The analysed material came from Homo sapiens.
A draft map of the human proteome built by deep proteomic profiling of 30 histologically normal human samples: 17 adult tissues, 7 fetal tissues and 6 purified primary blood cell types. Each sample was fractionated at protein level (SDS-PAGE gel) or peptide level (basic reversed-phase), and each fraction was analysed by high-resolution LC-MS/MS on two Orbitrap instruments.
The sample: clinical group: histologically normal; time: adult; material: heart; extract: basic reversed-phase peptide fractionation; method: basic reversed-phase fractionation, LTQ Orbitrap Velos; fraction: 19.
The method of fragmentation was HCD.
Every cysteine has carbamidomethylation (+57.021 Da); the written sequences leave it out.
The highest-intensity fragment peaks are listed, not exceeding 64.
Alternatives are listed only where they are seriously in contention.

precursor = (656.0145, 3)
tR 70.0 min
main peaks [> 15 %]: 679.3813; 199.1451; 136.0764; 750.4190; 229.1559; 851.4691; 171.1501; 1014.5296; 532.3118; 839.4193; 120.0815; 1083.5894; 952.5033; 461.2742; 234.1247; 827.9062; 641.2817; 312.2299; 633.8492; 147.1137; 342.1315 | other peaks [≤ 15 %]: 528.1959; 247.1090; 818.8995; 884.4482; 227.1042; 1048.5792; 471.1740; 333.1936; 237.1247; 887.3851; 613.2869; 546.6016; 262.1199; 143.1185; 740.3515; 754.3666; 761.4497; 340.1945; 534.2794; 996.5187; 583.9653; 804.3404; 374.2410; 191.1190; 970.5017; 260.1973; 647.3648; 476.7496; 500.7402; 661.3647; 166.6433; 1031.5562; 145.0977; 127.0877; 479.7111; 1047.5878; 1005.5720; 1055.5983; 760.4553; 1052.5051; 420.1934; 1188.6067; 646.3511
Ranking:
#1 VVLPEDEGIYTAFASNIK [confident]
Calculated monoisotopic mass: 1965.0095 Da
Backbone bonds with an ion: 12 of 17
From protein: Titin (TTN, Q8WZ42)
Precursor neutral mass: 1965.022 Da
Marked peaks:
m/z 120.0815: imm. F
m/z 136.0764: imm. Y
m/z 147.1137: y(1)
m/z 171.1501: a(2)
m/z 199.1451: b(2)
m/z 227.1042: PE internal
m/z 260.1973: y(2)
m/z 312.2299: b(3)
m/z 340.1945: y(6)^2+
m/z 342.1315: PED internal
m/z 374.2410: y(3)
m/z 420.1934: FASN internal
m/z 461.2742: y(4)
m/z 471.1740: PEDE internal
m/z 528.1959: PEDEG internal
m/z 532.3118: y(5)
m/z 641.2817: PEDEGI internal
m/z 661.3647: y(6)-H2O
m/z 679.3813: y(6)
m/z 750.4190: y(7)
m/z 818.8995: y(15)-H2O^2+
m/z 827.9062: y(15)^2+
m/z 839.4193: b(8)
m/z 851.4691: y(8)
m/z 884.4482: y(16)^2+
m/z 952.5033: b(9)
m/z 996.5187: y(9)-H2O
m/z 1014.5296: y(9)